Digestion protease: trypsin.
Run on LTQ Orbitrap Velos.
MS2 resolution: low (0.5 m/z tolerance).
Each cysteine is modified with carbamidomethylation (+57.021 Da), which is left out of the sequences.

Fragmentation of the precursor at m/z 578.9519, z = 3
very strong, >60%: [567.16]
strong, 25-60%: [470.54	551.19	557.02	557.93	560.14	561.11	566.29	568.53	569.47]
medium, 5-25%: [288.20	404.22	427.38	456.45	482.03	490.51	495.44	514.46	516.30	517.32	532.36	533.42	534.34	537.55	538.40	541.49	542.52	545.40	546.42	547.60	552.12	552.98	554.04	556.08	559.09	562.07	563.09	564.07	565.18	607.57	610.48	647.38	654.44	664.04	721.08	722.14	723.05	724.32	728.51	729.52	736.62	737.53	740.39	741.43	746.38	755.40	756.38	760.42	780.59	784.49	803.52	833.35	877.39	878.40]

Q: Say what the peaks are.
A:
m/z 288.20: y2 +LR
m/z 516.30: y4 +EV
m/z 746.38: y6 +DD
m/z 833.35: y7 +S
m/z 541.49: y9 2+ +TF
m/z 567.16: b5
m/z 654.44: b6 +S
m/z 755.40: b7 +T
m/z 495.44: b9 2+ +FS
m/z 552.98: b10 2+ +D
m/z 610.48: b11 2+ +D
m/z 724.32: b13 2+ +EV

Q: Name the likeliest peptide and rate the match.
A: [Gln->pyro-Glu]-QKVDLSTFSDDEVLR
Assignment confidence: high

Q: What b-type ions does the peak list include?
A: b5, b6, b7, b9, b10, b11 and b13.

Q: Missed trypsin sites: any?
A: 1 in total, after K2.

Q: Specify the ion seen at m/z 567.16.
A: m/z 567.16 is labelled b5, which refers to the first 5 residues (QKVDL), charge 1+.